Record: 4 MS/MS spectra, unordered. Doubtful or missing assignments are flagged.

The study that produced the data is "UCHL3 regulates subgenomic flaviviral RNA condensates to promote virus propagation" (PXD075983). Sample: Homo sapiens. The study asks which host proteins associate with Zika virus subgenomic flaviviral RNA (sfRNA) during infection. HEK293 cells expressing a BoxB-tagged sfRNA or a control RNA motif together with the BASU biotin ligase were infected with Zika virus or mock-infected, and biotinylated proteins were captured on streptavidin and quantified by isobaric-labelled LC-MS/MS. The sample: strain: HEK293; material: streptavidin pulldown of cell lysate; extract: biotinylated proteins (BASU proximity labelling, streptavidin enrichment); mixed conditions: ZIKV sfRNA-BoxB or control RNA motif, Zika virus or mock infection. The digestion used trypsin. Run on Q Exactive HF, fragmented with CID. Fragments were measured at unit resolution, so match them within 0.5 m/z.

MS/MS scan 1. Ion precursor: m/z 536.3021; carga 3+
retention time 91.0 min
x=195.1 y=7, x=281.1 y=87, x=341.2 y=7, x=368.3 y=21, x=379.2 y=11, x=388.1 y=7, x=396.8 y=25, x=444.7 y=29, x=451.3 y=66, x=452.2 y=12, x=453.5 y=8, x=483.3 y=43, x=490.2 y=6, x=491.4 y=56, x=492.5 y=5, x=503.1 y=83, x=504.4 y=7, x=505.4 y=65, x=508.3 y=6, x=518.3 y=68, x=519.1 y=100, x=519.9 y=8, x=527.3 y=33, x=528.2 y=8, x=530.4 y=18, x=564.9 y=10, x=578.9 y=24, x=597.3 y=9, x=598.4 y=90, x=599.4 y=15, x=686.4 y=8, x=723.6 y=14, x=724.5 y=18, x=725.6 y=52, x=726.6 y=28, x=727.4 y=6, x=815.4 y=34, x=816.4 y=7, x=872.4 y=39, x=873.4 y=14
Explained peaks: 368.3 is y3^2, 396.8 is y4^2, 451.3 is y1, 452.2 is y1 isotope, 505.4 is b6^2, 530.4 is precursor-H2O^3, 578.9 is b7^2, 598.4 is y2, 599.4 is y2 isotope, 686.4 is b3, 815.4 is b4, 816.4 is b4 isotope, 872.4 is b5, 873.4 is b5 isotope
Peptide candidates:
1. (+304.21)-SFFEGHFK(+304.21) 0.75
2. anything else 0.25

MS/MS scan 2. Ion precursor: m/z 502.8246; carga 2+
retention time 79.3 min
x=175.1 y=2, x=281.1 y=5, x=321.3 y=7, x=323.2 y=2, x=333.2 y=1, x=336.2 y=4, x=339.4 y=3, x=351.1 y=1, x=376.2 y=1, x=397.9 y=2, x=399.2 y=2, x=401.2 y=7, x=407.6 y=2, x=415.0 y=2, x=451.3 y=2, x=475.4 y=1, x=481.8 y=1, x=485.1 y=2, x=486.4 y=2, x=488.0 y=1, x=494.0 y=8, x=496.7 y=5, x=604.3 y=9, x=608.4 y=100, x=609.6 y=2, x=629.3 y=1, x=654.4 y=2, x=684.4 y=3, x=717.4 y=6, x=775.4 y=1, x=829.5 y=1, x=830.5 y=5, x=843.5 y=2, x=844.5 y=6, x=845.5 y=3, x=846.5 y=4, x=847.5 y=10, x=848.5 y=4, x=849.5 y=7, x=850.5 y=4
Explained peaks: none made
Peptide candidates: no peptide assigned

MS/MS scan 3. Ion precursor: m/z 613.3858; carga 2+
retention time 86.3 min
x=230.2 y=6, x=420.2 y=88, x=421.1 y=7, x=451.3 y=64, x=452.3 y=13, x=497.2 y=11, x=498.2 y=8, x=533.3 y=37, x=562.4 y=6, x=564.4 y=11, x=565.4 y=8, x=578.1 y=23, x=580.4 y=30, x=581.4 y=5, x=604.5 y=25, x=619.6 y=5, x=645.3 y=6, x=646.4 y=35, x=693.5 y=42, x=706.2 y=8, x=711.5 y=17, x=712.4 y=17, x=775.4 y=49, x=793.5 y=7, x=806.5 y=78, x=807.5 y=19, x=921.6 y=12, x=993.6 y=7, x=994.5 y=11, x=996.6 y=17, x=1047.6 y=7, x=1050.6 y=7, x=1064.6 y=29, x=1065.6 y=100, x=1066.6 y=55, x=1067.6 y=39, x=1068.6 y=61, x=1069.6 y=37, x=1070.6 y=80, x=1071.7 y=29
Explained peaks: none made
Peptide candidates: no reliable match

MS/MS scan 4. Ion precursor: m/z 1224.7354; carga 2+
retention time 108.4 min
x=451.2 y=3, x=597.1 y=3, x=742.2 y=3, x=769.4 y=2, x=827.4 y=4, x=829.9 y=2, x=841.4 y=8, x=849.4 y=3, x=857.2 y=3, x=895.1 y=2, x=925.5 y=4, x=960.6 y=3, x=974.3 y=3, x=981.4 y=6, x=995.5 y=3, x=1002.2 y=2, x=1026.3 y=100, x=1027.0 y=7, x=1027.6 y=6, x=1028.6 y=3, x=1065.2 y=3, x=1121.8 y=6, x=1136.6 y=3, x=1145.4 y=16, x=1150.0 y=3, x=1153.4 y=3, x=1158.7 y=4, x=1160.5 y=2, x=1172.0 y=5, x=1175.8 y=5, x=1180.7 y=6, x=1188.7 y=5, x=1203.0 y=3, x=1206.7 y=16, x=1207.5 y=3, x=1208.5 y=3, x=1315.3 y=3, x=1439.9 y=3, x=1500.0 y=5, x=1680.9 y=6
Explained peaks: none made
Peptide candidates: no confident match